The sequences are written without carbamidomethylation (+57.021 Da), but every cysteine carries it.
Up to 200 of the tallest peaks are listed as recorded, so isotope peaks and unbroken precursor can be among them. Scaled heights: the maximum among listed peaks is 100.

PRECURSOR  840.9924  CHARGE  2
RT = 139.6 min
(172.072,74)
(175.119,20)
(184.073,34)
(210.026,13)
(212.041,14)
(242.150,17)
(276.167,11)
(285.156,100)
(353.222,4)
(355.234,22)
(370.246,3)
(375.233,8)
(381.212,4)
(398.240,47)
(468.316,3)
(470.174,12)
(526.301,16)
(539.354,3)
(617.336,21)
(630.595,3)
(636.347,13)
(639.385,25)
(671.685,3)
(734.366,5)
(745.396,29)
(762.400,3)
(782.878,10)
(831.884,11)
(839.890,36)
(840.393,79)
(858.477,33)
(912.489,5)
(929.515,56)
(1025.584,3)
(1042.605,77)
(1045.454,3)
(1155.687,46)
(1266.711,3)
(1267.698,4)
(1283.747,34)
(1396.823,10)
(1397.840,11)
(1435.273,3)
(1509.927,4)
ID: (carb)-QILQIIALQNQVTR 0.90
Molecular formula: C73H129N23O22
Calculated mass: 1679.9683 Da
Error: +1.2 ppm
Matched intensity: 72%
Bond coverage: 12 of 13
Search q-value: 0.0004
Protein's organism: Salmo salar
Ion assignments: b2+ 285.16, y9+ 1042.61, b1+ 172.07, y8+ 929.52, b3+ 398.24, y10+ 1155.69, y11+ 1283.75, y7+ 858.48, y6+ 745.40, b5+ 639.39, int(ILQ) 355.23, y5+ 617.34, y1+ 175.12, int(LQ) 242.15, b4+ 526.30, y2+ 276.17, y12+ 1396.82, y3+ 375.23, y8-NH3+ 912.49, b3-NH3+ 381.21, y13+ 1509.93, y11-NH3+ 1266.71, int(ILQI) 468.32, a3+ 370.25, y9-NH3+ 1025.58

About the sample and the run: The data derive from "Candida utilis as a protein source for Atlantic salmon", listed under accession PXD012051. The origin of the sample is Salmo salar. Experimental condition: material: blood plasma. Proteins were cut into peptides with trypsin. For these measurements the instrument was Q Exactive.